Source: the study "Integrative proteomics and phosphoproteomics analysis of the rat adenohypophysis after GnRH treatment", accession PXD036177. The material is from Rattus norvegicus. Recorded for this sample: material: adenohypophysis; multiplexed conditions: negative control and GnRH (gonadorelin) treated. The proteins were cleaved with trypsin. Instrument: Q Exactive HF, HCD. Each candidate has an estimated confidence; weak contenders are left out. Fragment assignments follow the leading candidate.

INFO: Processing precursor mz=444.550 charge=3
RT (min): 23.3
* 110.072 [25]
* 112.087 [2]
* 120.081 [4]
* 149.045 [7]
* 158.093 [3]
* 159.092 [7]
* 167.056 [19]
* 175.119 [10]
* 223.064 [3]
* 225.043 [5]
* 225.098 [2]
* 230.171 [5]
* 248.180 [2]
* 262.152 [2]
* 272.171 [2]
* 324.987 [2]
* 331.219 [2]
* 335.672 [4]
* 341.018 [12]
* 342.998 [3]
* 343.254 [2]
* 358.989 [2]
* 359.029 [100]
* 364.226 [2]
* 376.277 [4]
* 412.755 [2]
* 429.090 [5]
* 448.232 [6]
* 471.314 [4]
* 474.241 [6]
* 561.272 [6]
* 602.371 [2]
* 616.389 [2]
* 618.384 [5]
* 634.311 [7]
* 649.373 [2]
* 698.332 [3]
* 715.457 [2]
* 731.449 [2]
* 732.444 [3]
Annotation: y1 +R 175.119, y2 +S 262.152, y3 +W 448.232, y4 +W 634.311, b2 +[TMT6plex]-ED 474.241, b3 +S 561.272, b4 +H 698.332, y1-NH3 158.093, a1 331.219, Imm-H 110.072, Imm-R-NH3 112.087, Imm-W 159.092, whole tag 230.171
ID: [TMT6plex]-EDSHWWSR
Reliability: 99%
Close rivals: none
PTMs: a TMT 6/10/11-plex tag on the N-terminus; Intensity explained: 29%; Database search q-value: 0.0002